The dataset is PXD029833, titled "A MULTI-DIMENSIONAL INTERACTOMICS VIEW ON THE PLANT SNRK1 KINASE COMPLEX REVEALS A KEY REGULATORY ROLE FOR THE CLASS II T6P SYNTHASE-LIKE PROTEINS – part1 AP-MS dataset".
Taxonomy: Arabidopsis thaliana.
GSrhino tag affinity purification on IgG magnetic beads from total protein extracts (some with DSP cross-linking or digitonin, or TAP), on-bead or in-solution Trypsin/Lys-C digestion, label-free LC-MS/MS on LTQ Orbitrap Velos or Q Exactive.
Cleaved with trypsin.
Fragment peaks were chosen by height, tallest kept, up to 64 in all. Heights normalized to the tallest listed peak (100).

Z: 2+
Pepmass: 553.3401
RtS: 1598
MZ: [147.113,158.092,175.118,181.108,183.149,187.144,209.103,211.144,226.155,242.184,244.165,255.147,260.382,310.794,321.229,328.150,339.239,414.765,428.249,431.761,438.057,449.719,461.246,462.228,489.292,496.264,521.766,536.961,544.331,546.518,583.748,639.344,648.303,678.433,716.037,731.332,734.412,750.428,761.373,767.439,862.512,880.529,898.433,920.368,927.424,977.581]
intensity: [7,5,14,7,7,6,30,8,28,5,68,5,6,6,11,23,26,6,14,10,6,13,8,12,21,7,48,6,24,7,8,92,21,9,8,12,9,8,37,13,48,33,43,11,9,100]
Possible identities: {"KPLKPNPSPK": "high"}
Modified residues: none
Chemical formula: C51H88N14O13
Precursor mass error: +0.1 ppm
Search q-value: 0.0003
Annotated peaks: 147.113 [y1], 183.149 [internal PL-CO], 211.144 [internal PL], 226.155 [b2], 242.184 [internal LK], 244.165 [y2], 321.229 [b3-H2O], 339.239 [b3], 428.249 [y4], 431.761 [b8^2], 489.292 [y9^2], 544.331 [p-H2O^2], 639.344 [y6], 678.433 [b6], 767.439 [y7], 862.512 [b8], 880.529 [y8], 977.581 [y9]